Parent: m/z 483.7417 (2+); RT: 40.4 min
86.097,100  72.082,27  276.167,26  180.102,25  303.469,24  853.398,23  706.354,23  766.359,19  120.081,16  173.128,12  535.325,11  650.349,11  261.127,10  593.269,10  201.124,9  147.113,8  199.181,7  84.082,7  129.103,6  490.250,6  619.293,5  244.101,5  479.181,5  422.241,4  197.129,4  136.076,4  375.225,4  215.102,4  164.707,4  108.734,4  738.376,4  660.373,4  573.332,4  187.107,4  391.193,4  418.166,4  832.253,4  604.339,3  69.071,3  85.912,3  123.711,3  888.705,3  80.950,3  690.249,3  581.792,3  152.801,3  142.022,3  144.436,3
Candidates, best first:
1. ISFEDVEK, 99%
Theoretical neutral mass: 965.4706 Da; Precursor error: -1.8 ppm; Matched intensity: 52%; Bond coverage: 6 of 7; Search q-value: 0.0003; Precursor neutral mass: 965.469 Da
Fragment ions:
72.082 immonium V
84.082 immonium K-17
86.097 immonium L/I
120.081 immonium F
129.103 y1-18
147.113 y1
173.128 a2
187.107 int DV-28
201.124 b2
215.102 int DV
375.225 y3
479.181 int SFED
490.250 y4
619.293 y5
766.359 y6
853.398 y7

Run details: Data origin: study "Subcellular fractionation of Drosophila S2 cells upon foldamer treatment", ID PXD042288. Derived from Drosophila melanogaster. Recorded for this sample: material: cultured cells; medium: Schneider's Drosophila medium; time: 48 h. Enzyme: trypsin. The fragmentation method was HCD, and the measurements were made on Q Exactive HF.